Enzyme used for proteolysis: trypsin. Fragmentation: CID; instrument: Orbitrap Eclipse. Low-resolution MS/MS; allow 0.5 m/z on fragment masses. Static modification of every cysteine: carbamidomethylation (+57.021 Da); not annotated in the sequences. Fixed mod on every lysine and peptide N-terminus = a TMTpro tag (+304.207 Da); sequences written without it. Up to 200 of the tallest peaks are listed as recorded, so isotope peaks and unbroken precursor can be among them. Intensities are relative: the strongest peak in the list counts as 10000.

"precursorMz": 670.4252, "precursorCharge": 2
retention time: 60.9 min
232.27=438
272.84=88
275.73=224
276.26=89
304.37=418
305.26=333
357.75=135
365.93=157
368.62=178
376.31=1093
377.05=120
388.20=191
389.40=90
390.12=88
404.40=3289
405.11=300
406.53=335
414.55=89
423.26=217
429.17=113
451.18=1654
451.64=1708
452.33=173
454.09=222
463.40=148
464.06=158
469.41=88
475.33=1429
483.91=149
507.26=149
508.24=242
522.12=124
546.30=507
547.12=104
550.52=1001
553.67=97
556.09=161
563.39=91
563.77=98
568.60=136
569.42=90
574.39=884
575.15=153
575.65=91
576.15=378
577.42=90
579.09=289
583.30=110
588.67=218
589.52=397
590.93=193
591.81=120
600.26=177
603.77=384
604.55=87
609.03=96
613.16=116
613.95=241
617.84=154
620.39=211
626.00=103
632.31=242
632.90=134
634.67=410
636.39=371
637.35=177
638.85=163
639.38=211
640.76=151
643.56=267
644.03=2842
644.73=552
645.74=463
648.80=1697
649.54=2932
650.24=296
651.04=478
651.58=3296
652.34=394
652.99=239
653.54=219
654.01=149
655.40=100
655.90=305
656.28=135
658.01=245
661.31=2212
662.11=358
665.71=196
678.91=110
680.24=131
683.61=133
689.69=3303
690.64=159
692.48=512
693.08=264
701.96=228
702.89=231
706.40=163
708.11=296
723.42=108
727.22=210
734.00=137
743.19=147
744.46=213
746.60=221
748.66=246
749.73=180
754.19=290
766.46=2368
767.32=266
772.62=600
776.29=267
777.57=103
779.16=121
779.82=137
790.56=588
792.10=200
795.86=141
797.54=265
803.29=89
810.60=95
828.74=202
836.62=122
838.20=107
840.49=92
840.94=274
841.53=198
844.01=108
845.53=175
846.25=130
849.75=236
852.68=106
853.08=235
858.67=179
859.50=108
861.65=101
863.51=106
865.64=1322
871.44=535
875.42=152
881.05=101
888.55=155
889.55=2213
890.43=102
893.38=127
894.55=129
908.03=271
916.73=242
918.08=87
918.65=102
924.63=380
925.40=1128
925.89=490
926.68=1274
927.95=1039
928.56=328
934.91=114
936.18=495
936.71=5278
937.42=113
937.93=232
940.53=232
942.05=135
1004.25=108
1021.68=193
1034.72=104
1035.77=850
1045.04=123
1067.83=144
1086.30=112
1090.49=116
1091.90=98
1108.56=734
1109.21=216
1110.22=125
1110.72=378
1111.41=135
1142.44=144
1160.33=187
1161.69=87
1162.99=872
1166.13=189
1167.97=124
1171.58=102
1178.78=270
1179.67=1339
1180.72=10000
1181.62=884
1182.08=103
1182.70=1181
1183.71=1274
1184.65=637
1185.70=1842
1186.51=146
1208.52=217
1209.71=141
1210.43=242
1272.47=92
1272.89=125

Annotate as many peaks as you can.
mz,ion
936.71,y6
689.69,b4
651.58,y3
404.40,b1
766.46,y4
889.55,b6
451.64,y1
475.33,b2
865.64,y5
376.31,a1
550.52,y2
574.39,b3
772.62,b5-H2O
790.56,b5
767.32,y4+i
690.64,b4+i
890.43,b6+i

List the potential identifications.
VAVDTVK (prob. 99%)

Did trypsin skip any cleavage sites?
Zero.

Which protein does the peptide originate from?
Synaptojanin-1 (Synj1, Q8CHC4), residues 653 to 659.